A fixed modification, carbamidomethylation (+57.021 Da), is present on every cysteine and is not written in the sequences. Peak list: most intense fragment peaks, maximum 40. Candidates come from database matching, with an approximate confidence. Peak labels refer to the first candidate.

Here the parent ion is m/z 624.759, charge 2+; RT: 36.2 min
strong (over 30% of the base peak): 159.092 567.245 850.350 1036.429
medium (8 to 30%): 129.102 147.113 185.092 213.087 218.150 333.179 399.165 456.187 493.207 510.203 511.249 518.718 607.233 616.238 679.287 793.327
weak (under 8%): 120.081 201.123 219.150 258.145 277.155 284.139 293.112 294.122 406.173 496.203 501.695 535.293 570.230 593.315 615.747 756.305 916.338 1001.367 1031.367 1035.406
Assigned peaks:
y(1) +K: 147.113
y(2) +A: 218.150
y(3) +D: 333.179
y(4) +C: 493.207
y(5) +W: 679.287
y(6) +N: 793.327
y(7) +G: 850.350
y(8) +W: 1036.429
y(8)++: 518.718
y(9)++ +P: 567.245
b(2) +DP: 213.087
b(3) +W: 399.165
b(4) +G: 456.187
b(5) +N: 570.230
b(6) +W: 756.305
b(7) +C: 916.338
b(8) +D: 1031.367
y(1)-H2O: 129.102
y(2)-NH3: 201.123
y(8)-NH3++: 510.203
a(2): 185.092
p-H2O++: 615.747
int PW: 284.139
imm(W): 159.092
Peptide: DPWGNWCDAK (99%)
PTMs: only the fixed ones; Explained intensity: 84%; Bond coverage: 9 of 9; Stretches of unproven order: none

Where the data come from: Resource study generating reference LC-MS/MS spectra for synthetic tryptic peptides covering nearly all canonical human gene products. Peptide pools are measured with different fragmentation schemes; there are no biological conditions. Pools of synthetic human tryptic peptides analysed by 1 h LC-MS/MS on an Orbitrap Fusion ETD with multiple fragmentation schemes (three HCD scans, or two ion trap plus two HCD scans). The sample: run type: standard. Fragmentation was carried out by HCD. Origin: chemical peptide synthesis.